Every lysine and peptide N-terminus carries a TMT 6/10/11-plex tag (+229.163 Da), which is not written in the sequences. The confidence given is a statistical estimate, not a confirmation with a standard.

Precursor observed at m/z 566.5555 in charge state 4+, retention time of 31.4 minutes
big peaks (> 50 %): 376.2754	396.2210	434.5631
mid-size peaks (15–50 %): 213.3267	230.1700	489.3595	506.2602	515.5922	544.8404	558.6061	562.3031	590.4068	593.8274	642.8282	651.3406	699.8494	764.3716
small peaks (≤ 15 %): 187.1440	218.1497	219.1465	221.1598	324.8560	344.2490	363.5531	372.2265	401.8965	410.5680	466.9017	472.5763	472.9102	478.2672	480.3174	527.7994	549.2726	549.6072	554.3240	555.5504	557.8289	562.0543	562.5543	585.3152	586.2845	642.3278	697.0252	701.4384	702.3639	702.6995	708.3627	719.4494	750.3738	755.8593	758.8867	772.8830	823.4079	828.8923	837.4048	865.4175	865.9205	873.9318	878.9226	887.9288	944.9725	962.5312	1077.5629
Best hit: RGQTSGRVDDNEETIK [almost certain, 99%]
Mods: only the fixed ones
Chemical formula: C87[13C]8H161N27[15N]2O34
Intensity explained: 72%
Bonds covered: 8 of 15
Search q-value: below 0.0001
Measured neutral mass: 2262.193 Da
Fragment assignments:
230.1700 intact tag
324.8560 b7+++
376.2754 y1
396.2210 b9+++
434.5631 b10+++
472.5763 b11+++
472.9102 b11+++ iso1
478.2672 b7-NH3++
489.3595 y2
515.5922 b12+++
527.7994 b8-NH3++
554.3240 b3-NH3
558.6061 b13+++
562.0543 precursor-H2O++++
562.3031 precursor-NH3++++
562.5543 precursor-NH3++++ iso1
585.3152 b9-NH3++
590.4068 y3
593.8274 b9++
642.8282 b10-NH3++
651.3406 b10++
699.8494 b11-NH3++
701.4384 y4-H2O
708.3627 b11++
719.4494 y4
764.3716 b12-NH3++
772.8830 b12++
828.8923 b13-NH3++
837.4048 b13++
878.9226 b14-H2O++
887.9288 b14++
962.5312 y6
1077.5629 y7

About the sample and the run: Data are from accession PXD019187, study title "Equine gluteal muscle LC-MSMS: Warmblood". Sample species: Equus caballus. The sample: strain: Warmblood; material: gluteus medius muscle; mixed groups: myofibrillar myopathy and control horses in one TMT10 set; extract: RIPA buffer protein extract, tryptic peptides. Enzymatic digestion was performed using trypsin. Analysis was carried out on Q Exactive HF.